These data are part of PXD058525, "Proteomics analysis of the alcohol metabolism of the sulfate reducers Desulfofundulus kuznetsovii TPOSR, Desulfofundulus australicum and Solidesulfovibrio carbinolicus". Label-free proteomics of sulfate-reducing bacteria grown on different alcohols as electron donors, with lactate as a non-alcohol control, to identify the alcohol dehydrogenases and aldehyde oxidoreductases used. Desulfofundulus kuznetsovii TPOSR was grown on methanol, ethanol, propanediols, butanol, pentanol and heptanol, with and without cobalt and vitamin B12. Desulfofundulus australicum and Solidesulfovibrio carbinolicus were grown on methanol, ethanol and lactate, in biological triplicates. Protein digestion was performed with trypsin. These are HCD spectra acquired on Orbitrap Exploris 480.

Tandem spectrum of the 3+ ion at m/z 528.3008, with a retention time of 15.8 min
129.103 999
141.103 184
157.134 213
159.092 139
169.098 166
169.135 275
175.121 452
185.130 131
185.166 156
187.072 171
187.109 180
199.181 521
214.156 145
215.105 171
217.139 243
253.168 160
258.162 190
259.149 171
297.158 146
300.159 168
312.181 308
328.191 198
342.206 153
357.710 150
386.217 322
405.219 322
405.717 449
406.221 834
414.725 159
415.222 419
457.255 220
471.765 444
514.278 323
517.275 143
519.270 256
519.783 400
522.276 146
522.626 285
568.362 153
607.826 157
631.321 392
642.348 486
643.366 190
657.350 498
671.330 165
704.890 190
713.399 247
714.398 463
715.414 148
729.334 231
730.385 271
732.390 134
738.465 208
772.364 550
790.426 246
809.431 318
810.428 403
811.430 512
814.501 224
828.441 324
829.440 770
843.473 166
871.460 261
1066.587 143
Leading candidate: LRVGAAIGVGGDRGER - probable, 90%
Molecular formula: C65H115N25O21
Calculated monoisotopic mass: 1581.8699 Da
Error: +6.7 ppm
Share of listed intensity explained: 17%
Observed mass: 1581.881 Da
Order not fixed by the main ion series: L1-R2, G4-A6, I7-G8, V9-D12, R13-E15
What each peak is: y1 175.12, y4 517.28, y4++ 259.15, y13++ 607.83, y14++ 657.35, b3++ 185.13, b6 568.36, b8 738.47, b12 1066.59, b15++ 704.89, y6-H2O 671.33, y7-NH3 729.33, b2-NH3 253.17, prec-NH3+++ 522.63